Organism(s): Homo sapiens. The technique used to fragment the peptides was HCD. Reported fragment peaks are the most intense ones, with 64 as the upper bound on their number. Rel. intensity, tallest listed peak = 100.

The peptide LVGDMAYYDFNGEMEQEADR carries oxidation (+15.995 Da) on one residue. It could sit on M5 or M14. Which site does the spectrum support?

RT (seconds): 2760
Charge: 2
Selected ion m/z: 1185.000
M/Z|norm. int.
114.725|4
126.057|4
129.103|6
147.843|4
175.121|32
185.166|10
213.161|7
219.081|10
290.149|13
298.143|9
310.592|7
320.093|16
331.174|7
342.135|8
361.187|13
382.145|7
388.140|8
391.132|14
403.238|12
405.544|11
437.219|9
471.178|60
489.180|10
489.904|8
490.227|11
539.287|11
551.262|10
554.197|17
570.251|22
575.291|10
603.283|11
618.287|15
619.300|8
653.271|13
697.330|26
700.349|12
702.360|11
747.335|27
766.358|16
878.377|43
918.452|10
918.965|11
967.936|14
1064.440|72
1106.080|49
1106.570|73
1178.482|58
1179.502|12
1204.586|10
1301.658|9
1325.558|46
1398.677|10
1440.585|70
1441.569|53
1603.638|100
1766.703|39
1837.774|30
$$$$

Modified at M5: LVGDM[+15.9949]AYYDFNGEMEQEADR. The signal assigned to y(9) at 1064.440, y(12) at 1440.585 and y(13) at 1603.638 is compatible with M5 and not with M14.

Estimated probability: 0.99
Peaks accounted for: 1603.638 y(13); 1064.440 y(9); 1440.585 y(12); 1178.482 y(10); 1325.558 y(11); 878.377 y(7); 1766.703 y(14); 175.121 y(1); 1837.774 y(15); 747.335 y(6); 320.093 int. GDM[+15.9949]; 766.358 b(7); 618.287 y(5); 391.132 int. GDM[+15.9949]A; 290.149 y(2); 361.187 y(3); 603.283 b(6); 490.227 y(4); 539.287 b(6)-CH4SO; 185.166 a(2); 219.081 int. M[+15.9949]A; 575.291 a(6); 382.145 int. M[+15.9949]AY; 213.161 b(2)